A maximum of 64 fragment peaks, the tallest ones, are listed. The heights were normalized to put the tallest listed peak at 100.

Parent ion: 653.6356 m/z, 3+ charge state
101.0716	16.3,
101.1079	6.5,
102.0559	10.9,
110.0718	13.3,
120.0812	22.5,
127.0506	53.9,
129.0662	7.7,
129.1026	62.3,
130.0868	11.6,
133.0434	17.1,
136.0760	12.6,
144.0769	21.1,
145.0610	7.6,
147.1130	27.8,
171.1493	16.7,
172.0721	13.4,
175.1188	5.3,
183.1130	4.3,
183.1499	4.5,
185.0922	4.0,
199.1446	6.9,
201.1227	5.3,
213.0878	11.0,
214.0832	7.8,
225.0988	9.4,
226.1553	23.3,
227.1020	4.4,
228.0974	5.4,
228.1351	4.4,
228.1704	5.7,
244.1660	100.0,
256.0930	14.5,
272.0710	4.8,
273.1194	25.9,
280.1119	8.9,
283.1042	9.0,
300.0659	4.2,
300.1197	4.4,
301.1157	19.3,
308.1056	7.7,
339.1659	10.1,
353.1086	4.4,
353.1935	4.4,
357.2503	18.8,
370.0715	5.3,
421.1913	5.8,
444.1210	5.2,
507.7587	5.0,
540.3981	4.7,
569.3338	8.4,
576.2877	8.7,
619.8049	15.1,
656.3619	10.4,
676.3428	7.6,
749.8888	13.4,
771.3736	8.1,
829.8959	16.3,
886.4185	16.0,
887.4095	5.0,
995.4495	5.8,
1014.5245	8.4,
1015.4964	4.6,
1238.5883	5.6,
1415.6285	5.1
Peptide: (cam)-NEC(cam)FLSHKDDSPDLPK, 0.80; else NE(cam)C(cam)FLSHKDDSPDLPK, 0.10
The doubt is over which residue is modified.
Measured neutral mass: 1957.885 Da
Ions assigned under the best match: 101.1079: imm K; 102.0559: imm E; 110.0718: imm H; 120.0812: imm F; 129.1026: y1-H2O; 130.0868: y1-NH3; 133.0434: imm C(cam); 144.0769: a1; 147.1130: y1; 172.0721: b1; 183.1130: internal-LS-H2O; 185.0922: internal-SP; 201.1227: internal-LS; 213.0878: internal-PD; 225.0988: internal-SH; 226.1553: y2-H2O; 244.1660: y2; 273.1194: a2; 280.1119: internal-C(cam)F-CO; 283.1042: b2-H2O; 300.1197: internal-DSP; 301.1157: b2; 308.1056: internal-C(cam)F; 353.1935: internal-SHK; 357.2503: y3; 421.1913: internal-C(cam)FL; 444.1210: b3-NH3; 507.7587: y9^2; 569.3338: y5; 576.2877: y10^2; 619.8049: y11^2; 656.3619: y6; 676.3428: y12^2; 749.8888: y13^2; 829.8959: y14^2; 886.4185: y8; 1014.5245: y9; 1238.5883: y11

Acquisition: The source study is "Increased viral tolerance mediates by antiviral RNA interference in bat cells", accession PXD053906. Biological source: Pteropus alecto. The sample: strain: PaKi (bat kidney cell line); material: cell lysate immunoprecipitate; treatment: Sindbis virus (SINV-GFP) infection; dose: MOI 0.5; time: 24 h post infection; extract: J2 anti-dsRNA antibody pull-down. Digestion: trypsin. Spectra from Q Exactive HF, fragmentation method HCD.